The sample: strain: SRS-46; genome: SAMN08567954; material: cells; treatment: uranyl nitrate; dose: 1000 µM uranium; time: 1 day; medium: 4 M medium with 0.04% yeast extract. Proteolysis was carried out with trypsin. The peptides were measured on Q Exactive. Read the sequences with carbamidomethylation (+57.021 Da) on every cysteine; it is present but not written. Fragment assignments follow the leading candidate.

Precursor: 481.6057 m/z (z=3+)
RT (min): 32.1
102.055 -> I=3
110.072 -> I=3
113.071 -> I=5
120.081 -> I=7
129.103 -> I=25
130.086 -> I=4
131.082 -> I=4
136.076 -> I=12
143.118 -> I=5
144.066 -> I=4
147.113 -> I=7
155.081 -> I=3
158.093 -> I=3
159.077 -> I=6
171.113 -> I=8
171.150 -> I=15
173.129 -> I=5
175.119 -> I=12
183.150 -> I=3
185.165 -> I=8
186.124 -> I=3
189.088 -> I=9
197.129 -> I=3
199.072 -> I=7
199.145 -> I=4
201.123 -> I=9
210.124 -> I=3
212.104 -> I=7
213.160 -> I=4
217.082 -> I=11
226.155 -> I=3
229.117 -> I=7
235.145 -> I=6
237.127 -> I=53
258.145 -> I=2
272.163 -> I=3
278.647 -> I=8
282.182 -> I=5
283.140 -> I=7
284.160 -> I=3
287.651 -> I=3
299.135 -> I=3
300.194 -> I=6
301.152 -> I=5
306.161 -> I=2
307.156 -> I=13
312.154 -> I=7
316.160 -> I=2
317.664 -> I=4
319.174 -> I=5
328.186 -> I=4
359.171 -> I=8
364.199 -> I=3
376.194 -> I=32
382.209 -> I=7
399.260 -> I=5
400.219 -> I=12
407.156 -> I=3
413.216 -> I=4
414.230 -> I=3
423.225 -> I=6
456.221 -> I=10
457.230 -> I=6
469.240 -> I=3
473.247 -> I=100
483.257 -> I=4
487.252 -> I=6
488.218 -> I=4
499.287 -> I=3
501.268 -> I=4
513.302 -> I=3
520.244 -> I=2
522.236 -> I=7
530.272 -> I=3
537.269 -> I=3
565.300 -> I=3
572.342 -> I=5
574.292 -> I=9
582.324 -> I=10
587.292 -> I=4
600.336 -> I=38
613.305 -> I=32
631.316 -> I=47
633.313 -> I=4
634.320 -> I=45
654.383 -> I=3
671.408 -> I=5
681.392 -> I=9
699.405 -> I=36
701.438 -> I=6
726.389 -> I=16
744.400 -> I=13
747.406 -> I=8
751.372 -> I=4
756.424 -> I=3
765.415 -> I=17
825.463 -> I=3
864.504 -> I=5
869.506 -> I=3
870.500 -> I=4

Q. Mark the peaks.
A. 175.119: y1, 319.174: y3, 376.194: y4, 473.247: y5, 237.127: y5^2+, 574.292: y6, 287.651: y6^2+, 631.316: y7, 316.160: y7^2+, 744.400: y8, 301.152: b3, 400.219: b4, 487.252: b5, 600.336: b6, 699.405: b7, 869.506: b9, 158.093: y1-17, 359.171: y4-17, 456.221: y5-17, 278.647: y6-18^2+, 613.305: y7-18, 307.156: y7-18^2+, 726.389: y8-18, 825.463: y9-18, 283.140: b3-18, 382.209: b4-18, 469.240: b5-18, 582.324: b6-18, 681.392: b7-18, 572.342: a6, 671.408: a7, 131.082: internal GT-28, 143.118: internal IG-28, 155.081: internal PG, 159.077: internal GT, 171.113: internal IG, 173.129: internal SL-28, 185.165: internal LV-28, 186.124: internal GK, 201.123: internal SL, 212.104: internal PGG, 213.160: internal LV, 272.163: internal IGT, 282.182: internal VSL-18, 299.135: internal PGGS, 300.194: internal VSL, 399.260: internal VSLV

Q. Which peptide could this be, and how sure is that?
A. DGKVSLVIGTPGGSR (confidence 0.99)
Further peaks fit a co-eluting peptide: DTIPNFEK, 2+, precursor 482.24. Ions: 147.113: y1, 217.082: b2, 423.225: y3, 537.269: y4, 634.320: y5, 747.406: y6